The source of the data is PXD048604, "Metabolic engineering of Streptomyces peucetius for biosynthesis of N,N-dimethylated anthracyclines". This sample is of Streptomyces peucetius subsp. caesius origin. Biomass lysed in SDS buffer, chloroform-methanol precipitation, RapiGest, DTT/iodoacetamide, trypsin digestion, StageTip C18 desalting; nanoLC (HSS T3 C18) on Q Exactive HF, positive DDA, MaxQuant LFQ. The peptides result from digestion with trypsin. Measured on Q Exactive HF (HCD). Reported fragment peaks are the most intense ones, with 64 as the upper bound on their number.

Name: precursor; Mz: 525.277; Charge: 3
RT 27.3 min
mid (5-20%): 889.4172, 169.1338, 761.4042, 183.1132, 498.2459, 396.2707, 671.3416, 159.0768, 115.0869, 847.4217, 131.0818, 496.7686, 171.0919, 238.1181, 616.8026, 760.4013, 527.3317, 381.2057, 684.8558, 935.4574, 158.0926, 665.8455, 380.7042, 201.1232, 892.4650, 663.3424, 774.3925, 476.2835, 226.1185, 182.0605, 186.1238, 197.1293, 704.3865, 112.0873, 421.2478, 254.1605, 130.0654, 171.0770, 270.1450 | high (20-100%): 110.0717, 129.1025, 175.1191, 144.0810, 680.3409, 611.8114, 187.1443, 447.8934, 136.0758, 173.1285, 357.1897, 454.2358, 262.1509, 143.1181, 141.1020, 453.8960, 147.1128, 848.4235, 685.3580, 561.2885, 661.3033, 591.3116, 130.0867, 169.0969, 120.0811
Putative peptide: TLHTELGREQSFR
How sure: 0.90
Mods: none
Matched intensity: 31%
Bonds covered: 5 of 12
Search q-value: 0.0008
Protein match: non-specific serine/threonine protein kinase (OGH68_18945, A0ABY6IBL8)
Protein positions: 50-62
Observed mass: 1572.809 Da
Order taken from the database: T1-L2, L6-F12
Marked peaks: 110.07: imm. H; 112.09: imm. R-NH3; 120.08: imm. F; 158.09: y1-NH3; 175.12: y1; 187.14: a2; 197.13: b2-H2O; 453.90: y11+++; 496.77: y8++; 561.29: y9++; 611.81: y10++; 671.34: y11-H2O++; 680.34: y11++